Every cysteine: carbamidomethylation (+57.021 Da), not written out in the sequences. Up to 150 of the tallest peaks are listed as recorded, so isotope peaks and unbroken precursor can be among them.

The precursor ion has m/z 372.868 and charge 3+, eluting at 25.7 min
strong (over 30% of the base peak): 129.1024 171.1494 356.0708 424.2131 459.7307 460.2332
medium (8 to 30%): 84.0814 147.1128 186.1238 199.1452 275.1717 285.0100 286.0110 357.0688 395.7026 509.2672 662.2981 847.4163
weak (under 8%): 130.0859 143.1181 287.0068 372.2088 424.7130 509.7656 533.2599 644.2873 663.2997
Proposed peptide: VVAGKEEEGAK
ID confidence: 99%
Lower-ranked matches: none found
Calculated monoisotopic mass: 1115.5823 Da | Cleavages seen: 8 of 10 | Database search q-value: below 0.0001 | Source protein: Transcriptional accessory protein (yhgF, Q88R88) | Position in protein: 279-289 | Measured neutral mass: 1115.582 Da | Residues whose order the peaks leave open: G9-A10
Ion assignments:
y1 +K 147.11
y3 +GA 275.17
y5 +EE 533.26
y6 +E 662.30
y7++ +K 395.70
y8 +G 847.42
y8++ 424.21
y9++ +A 459.73
y10++ +V 509.27
b2 +VV 199.15
y1-H2O 129.10
y1-NH3 130.09
y6-H2O 644.29
a2 171.15
GK internal 186.12
immonium K-NH3 84.08
y8++ 13C 424.71
y9++ 13C 460.23
y10++ 13C 509.77
y6 13C 663.30

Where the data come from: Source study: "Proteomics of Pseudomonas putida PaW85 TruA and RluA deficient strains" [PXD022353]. In terms of species, the sample is from Pseudomonas putida KT2440. The sample: strain: PaW85 (KT2440 isogenic); material: whole cells; genotype: rluA deletion; medium: M9 glucose + casamino acids; time: mid-log phase. Proteolytic enzyme: trypsin. Which instrument? LTQ Orbitrap XL.